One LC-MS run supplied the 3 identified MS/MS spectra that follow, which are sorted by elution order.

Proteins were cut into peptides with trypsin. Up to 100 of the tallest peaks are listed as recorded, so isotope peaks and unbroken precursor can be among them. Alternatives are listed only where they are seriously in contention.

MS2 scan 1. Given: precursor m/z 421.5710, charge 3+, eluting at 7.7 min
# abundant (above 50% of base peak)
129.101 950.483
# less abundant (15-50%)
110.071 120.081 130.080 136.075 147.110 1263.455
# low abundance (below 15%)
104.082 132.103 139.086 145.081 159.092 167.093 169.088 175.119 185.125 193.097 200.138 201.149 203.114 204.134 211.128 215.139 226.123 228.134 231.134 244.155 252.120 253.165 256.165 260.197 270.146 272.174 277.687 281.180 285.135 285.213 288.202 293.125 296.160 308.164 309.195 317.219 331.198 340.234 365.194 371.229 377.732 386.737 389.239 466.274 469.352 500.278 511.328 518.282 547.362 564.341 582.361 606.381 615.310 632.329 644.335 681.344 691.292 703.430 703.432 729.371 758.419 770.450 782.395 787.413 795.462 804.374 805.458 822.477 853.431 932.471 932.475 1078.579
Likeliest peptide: LAKPATYEEIK
Probability correct: 99%
Peaks accounted for:
m/z 147.110: y(1)
m/z 260.197: y(2)
m/z 389.239: y(3)
m/z 518.282: y(4)
m/z 681.344: y(5)
m/z 782.395: y(6)
m/z 853.431: y(7)
m/z 950.483: y(8)
m/z 1078.579: y(9)
m/z 582.361: b(6)
m/z 129.101: y(1)-H2O
m/z 371.229: y(3)-H2O
m/z 932.471: y(8)-H2O
m/z 270.146: internal PAT
m/z 691.292: internal PATYEE
m/z 136.075: Imm-Y

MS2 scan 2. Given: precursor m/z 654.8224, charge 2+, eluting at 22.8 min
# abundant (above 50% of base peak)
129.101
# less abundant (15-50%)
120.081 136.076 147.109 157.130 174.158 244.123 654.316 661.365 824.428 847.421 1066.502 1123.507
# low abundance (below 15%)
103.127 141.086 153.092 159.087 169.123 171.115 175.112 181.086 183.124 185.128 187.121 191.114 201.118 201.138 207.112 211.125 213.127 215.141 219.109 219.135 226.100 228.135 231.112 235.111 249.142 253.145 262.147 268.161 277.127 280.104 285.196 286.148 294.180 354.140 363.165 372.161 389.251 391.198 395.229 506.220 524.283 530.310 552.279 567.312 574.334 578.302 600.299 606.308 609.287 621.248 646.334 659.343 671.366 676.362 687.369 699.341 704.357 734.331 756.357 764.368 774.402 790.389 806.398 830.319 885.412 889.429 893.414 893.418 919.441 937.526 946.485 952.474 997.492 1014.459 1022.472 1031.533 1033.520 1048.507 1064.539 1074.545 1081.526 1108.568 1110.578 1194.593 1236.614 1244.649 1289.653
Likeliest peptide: AYQVLIDEDSR
Probability correct: 90%
Peaks accounted for:
m/z 262.147: y(2)
m/z 506.220: y(4)
m/z 621.248: y(5)
m/z 734.331: y(6)
m/z 847.421: y(7)
m/z 946.485: y(8)
m/z 1074.545: y(9)
m/z 235.111: b(2)
m/z 363.165: b(3)
m/z 207.112: a(2)
m/z 136.076: Imm-Y
Probable co-eluting peptide: AITEHFADEFK (2+, m/z 654.32): b(2) 185.128, y(2) 294.180, b(5) 552.279, y(5) 609.287, y(6) 756.357, b(8) 885.412, y(7) 893.414, b(9) 1014.459, y(9) 1123.507

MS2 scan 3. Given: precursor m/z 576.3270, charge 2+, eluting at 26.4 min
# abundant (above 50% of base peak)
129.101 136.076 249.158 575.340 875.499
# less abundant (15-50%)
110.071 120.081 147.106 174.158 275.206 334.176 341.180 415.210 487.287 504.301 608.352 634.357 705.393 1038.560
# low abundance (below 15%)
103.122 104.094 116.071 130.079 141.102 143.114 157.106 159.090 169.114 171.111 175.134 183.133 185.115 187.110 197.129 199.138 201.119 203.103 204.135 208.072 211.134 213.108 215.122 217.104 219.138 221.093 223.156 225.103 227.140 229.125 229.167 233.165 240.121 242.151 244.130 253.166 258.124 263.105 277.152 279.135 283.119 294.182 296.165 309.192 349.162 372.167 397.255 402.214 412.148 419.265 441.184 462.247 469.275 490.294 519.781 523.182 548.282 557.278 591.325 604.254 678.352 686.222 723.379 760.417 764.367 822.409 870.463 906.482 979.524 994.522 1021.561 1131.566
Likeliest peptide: IYGIAFPDKK
Probability correct: 99%
Peaks accounted for:
m/z 275.206: y(2)
m/z 487.287: y(4)
m/z 634.357: y(5)
m/z 705.393: y(6)
m/z 875.499: y(8)
m/z 1038.560: y(9)
m/z 519.781: y(9)++
m/z 277.152: b(2)
m/z 334.176: b(3)
m/z 129.101: y(1)-H2O
m/z 469.275: y(4)-H2O
m/z 249.158: a(2)
m/z 242.151: internal GIA
m/z 341.180: internal PDK
m/z 120.081: Imm-F
m/z 136.076: Imm-Y